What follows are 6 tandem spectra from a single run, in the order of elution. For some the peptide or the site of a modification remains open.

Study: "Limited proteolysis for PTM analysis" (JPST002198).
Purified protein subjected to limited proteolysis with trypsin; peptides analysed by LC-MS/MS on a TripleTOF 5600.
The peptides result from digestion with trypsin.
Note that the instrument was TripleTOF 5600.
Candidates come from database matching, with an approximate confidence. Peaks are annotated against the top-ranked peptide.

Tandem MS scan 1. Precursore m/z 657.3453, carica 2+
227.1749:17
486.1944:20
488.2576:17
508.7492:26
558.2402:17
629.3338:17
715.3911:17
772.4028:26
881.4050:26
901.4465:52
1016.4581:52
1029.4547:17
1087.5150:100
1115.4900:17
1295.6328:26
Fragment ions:
y4: 488.2576
y6: 715.3911
y7: 772.4028
y8: 901.4465
y9: 1016.4581
y9^2+: 508.7492
y10: 1087.5150
b2: 227.1749
Sequence: LLADEGNINAQR
Match confidence: very high
Next best: n/a
Modifications: none
Share of listed intensity explained: 69%
Species: Escherichia coli
Residues whose order the peaks leave open: N7-I8, N9-R12

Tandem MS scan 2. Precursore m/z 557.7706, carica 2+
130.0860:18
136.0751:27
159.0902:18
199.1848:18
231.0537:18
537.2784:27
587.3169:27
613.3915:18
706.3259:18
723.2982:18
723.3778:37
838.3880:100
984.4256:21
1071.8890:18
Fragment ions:
y4: 537.2784
y6: 838.3880
y5-NH3: 706.3259
y7-NH3: 984.4256
Y immonium: 136.0751
W immonium: 159.0902
Sequence: IYDWYQAR
Match confidence: high
Next best: n/a
Modifications: none
Share of listed intensity explained: 55%
Species: Escherichia coli
Residues whose order the peaks leave open: I1-Y2, D3-W4, Y5-R8

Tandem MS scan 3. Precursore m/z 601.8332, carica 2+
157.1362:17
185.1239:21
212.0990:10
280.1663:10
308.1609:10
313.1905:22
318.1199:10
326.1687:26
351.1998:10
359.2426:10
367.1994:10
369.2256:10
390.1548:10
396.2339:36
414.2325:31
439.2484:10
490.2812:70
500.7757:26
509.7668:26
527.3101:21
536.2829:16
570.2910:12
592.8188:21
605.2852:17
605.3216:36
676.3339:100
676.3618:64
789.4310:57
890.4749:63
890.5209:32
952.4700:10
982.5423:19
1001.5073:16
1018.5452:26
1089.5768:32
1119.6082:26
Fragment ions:
y3: 359.2426
y4: 490.2812
y6: 676.3339
y7: 789.4310
y8: 890.4749
y9: 1018.5452
y9^2+: 509.7668
y10: 1089.5768
b3: 313.1905
b4: 414.2325
b5: 527.3101
y9-NH3: 1001.5073
y9-H2O^2+: 500.7757
y10-H2O^2+: 536.2829
a2: 157.1362
p-H2O^2+: 592.8188
Sequence: LAQTIADMALR
Match confidence: very high
Next best: n/a
Modifications: none
Share of listed intensity explained: 58%
Species: Escherichia coli
Residues whose order the peaks leave open: A6-D7, A9-R11

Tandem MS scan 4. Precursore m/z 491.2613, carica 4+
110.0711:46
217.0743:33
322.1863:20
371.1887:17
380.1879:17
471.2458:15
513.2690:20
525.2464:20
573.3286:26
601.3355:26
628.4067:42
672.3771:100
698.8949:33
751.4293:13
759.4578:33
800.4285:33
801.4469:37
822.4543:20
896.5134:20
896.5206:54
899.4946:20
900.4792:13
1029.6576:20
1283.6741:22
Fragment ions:
y5: 628.4067
y6: 759.4578
y7: 896.5134
y11: 1283.6741
y12^2+: 698.8949
y15^3+: 573.3286
b10-NH3^2+: 525.2464
internal-ALH: 322.1863
H immonium: 110.0711
Sequence: DEALHLTGTQHMLNLLR
Match confidence: high
Next best: n/a
Modifications: none
Share of listed intensity explained: 37%
Species: Escherichia coli
Residues whose order the peaks leave open: D1-E2, A3-H5, T7-Q10, L13-R17

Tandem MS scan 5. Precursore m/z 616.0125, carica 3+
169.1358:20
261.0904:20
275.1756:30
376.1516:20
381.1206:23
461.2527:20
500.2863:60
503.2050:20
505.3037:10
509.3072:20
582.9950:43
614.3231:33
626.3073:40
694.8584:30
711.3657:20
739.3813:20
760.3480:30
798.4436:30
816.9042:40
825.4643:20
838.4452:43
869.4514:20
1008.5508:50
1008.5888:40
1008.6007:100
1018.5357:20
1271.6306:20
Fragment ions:
y3: 275.1756
y5: 500.2863
y6: 614.3231
y8: 798.4436
y10: 1008.5888
y15^2+: 825.4643
y16^3+: 582.9950
b7: 838.4452
a2: 169.1358
internal-PDY: 376.1516
internal-PLALN: 509.3072
internal-PDYIHL: 739.3813
Sequence: VPDYIHLPLALNPQGAK
Match confidence: high
Next best: n/a
Modifications: none
Share of listed intensity explained: 45%
Species: Escherichia coli
Residues whose order the peaks leave open: D3-L7, P8-L9, A10-L11, P13-Q14, G15-K17

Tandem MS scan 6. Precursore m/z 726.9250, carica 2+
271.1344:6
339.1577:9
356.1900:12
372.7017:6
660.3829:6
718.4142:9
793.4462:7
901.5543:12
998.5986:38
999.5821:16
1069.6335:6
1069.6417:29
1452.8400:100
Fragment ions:
y6: 660.3829
y10: 998.5986
y11: 1069.6335
b9: 793.4462
p-NH3^2+: 718.4142
p: 1452.8400
internal-NGIA: 356.1900
Sequence: VNGIAPGAILTDALK
Match confidence: low
Next best: n/a